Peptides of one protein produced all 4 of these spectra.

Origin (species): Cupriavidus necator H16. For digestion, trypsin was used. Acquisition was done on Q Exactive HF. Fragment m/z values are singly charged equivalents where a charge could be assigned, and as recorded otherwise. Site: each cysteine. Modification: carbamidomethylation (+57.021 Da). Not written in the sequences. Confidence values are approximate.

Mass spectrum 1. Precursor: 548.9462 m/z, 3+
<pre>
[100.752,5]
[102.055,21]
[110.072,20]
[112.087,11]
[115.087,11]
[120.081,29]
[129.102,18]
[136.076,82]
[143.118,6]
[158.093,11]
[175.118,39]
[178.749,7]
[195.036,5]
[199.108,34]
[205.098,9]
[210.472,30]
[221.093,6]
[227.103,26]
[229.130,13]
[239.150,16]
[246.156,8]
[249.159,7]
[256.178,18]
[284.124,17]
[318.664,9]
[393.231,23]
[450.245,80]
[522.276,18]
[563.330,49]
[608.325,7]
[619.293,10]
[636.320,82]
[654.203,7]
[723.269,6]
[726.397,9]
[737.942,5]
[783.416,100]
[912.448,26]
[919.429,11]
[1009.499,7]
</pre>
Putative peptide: VRHENPEGYLGFAR [99%]
Peak annotations:
<pre>
[100.752,5] <?>
[102.055,21] <imm E>
[110.072,20] <imm H>
[112.087,11] <imm R-NH3>
[115.087,11] <?>
[120.081,29] <imm F>
[129.102,18] <?>
[136.076,82] <imm Y>
[143.118,6] <?>
[158.093,11] <y1-NH3>
[175.118,39] <y1>
[178.749,7] <?>
[195.036,5] <?>
[199.108,34] <internal PE-CO>
[205.098,9] <internal GF>
[210.472,30] <?>
[221.093,6] <internal GY>
[227.103,26] <internal PE>
[229.130,13] <y2-NH3>
[239.150,16] <b2-NH3>
[246.156,8] <y2>
[249.159,7] <?>
[256.178,18] <b2>
[284.124,17] <internal PEG>
[318.664,9] <b5^2>
[393.231,23] <b3>
[450.245,80] <y4>
[522.276,18] <b4>
[563.330,49] <y5>
[608.325,7] <a5>
[619.293,10] <b5-NH3>
[636.320,82] <b5>
[654.203,7] <?>
[723.269,6] <?>
[726.397,9] <y6>
[737.942,5] <?>
[783.416,100] <y7>
[912.448,26] <y8>
[919.429,11] <b8>
[1009.499,7] <y9>
</pre>

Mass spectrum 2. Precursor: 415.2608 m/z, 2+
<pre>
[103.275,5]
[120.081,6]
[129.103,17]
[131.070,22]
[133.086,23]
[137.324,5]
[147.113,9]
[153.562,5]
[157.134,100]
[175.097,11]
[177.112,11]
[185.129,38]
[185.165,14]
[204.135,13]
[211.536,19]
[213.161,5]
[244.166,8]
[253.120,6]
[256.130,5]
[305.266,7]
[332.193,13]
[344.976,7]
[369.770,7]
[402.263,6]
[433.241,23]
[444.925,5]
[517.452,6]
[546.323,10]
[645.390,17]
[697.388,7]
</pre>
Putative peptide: AIVITGAGK [99%]
Peak annotations:
<pre>
[103.275,5] <?>
[120.081,6] <?>
[129.103,17] <y1-H2O>
[131.070,22] <?>
[133.086,23] <?>
[137.324,5] <?>
[147.113,9] <y1>
[153.562,5] <?>
[157.134,100] <a2>
[175.097,11] <?>
[177.112,11] <?>
[185.129,38] <b2>
[185.165,14] <internal IV-CO>
[204.135,13] <y2>
[211.536,19] <?>
[213.161,5] <internal IV>
[244.166,8] <?>
[253.120,6] <?>
[256.130,5] <?>
[305.266,7] <?>
[332.193,13] <y4>
[344.976,7] <?>
[369.770,7] <?>
[402.263,6] <?>
[433.241,23] <y5>
[444.925,5] <?>
[517.452,6] <?>
[546.323,10] <y6>
[645.390,17] <y7>
[697.388,7] <?>
</pre>

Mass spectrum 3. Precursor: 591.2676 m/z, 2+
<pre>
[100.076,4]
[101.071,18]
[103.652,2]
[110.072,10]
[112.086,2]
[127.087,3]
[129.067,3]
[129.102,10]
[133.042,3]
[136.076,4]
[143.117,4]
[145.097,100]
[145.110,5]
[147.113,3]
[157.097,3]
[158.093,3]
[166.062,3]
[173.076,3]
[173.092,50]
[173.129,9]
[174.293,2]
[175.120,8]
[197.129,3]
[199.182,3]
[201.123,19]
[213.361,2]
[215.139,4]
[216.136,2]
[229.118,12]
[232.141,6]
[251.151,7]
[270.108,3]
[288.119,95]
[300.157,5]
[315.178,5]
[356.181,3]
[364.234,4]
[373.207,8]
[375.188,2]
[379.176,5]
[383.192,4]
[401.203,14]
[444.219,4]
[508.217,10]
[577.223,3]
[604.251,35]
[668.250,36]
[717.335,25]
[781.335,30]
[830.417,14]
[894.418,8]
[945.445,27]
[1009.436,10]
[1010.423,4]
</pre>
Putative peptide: TADLLCEM[+15.9949]GR [99%]
Peak annotations:
<pre>
[100.076,4] <?>
[101.071,18] <?>
[103.652,2] <?>
[110.072,10] <?>
[112.086,2] <imm R-NH3>
[127.087,3] <?>
[129.067,3] <?>
[129.102,10] <?>
[133.042,3] <imm C(cam)>
[136.076,4] <?>
[143.117,4] <?>
[145.097,100] <a2>
[145.110,5] <?>
[147.113,3] <?>
[157.097,3] <?>
[158.093,3] <y1-NH3>
[166.062,3] <?>
[173.076,3] <?>
[173.092,50] <b2>
[173.129,9] <?>
[174.293,2] <?>
[175.120,8] <y1>
[197.129,3] <?>
[199.182,3] <?>
[201.123,19] <internal DL-CO>
[213.361,2] <?>
[215.139,4] <?>
[216.136,2] <?>
[229.118,12] <internal DL>
[232.141,6] <y2>
[251.151,7] <?>
[270.108,3] <b3-H2O>
[288.119,95] <b3>
[300.157,5] <internal ADL>
[315.178,5] <y3-CH4SO>
[356.181,3] <?>
[364.234,4] <?>
[373.207,8] <a4>
[375.188,2] <?>
[379.176,5] <y3>
[383.192,4] <b4-H2O>
[401.203,14] <b4>
[444.219,4] <y4-CH4SO>
[508.217,10] <y4>
[577.223,3] <?>
[604.251,35] <y5-CH4SO>
[668.250,36] <y5>
[717.335,25] <y6-CH4SO>
[781.335,30] <y6>
[830.417,14] <y7-CH4SO>
[894.418,8] <y7>
[945.445,27] <y8-CH4SO>
[1009.436,10] <y8>
[1010.423,4] <?>
</pre>

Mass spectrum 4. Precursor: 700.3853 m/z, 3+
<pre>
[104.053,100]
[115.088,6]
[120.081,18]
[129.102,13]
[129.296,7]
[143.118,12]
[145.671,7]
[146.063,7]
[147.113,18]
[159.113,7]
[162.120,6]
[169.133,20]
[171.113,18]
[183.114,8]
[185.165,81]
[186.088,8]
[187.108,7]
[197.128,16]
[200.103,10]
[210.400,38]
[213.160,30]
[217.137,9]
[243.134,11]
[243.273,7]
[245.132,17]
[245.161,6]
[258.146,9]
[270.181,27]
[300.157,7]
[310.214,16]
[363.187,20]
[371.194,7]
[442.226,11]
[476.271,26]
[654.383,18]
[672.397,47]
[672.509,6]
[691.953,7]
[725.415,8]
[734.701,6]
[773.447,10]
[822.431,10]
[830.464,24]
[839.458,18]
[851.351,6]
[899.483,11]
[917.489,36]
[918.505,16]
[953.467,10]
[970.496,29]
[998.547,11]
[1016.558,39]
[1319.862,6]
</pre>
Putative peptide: VIGLEAAANMIVSGTPVLSEK [99%]
Peak annotations:
<pre>
[104.053,100] <imm M>
[115.088,6] <?>
[120.081,18] <?>
[129.102,13] <y1-H2O>
[129.296,7] <?>
[143.118,12] <internal IG-CO>
[145.671,7] <?>
[146.063,7] <?>
[147.113,18] <y1>
[159.113,7] <internal VS-CO>
[162.120,6] <?>
[169.133,20] <internal PV-CO>
[171.113,18] <internal IG>
[183.114,8] <?>
[185.165,81] <a2>
[186.088,8] <internal AN>
[187.108,7] <internal VS>
[197.128,16] <internal PV>
[200.103,10] <?>
[210.400,38] <?>
[213.160,30] <b2>
[217.137,9] <internal MI-CO>
[243.134,11] <internal LE>
[243.273,7] <?>
[245.132,17] <internal MI>
[245.161,6] <?>
[258.146,9] <y2-H2O>
[270.181,27] <b3>
[300.157,7] <internal GLE>
[310.214,16] <internal PVL>
[363.187,20] <y3>
[371.194,7] <internal GLEA>
[442.226,11] <?>
[476.271,26] <y4>
[654.383,18] <b7>
[672.397,47] <y6>
[672.509,6] <?>
[691.953,7] <?>
[725.415,8] <b8>
[734.701,6] <?>
[773.447,10] <y7>
[822.431,10] <b9-NH3>
[830.464,24] <y8>
[839.458,18] <b9>
[851.351,6] <?>
[899.483,11] <y9-H2O>
[917.489,36] <y9>
[918.505,16] <?>
[953.467,10] <b10-NH3>
[970.496,29] <b10>
[998.547,11] <y10-H2O>
[1016.558,39] <y10>
[1319.862,6] <?>
</pre>

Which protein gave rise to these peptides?
3-hydroxyacyl-CoA dehydrogenase (H16_A1526, Q0KBG3).

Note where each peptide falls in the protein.
AIVITGAGK (47-55), VIGLEAAANMIVSGTPVLSEK (143-163), VRHENPEGYLGFAR (204-217), TADLLCEMGR (546-555).

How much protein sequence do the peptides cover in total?
Sequence coverage is 8% (54 of 693 residues).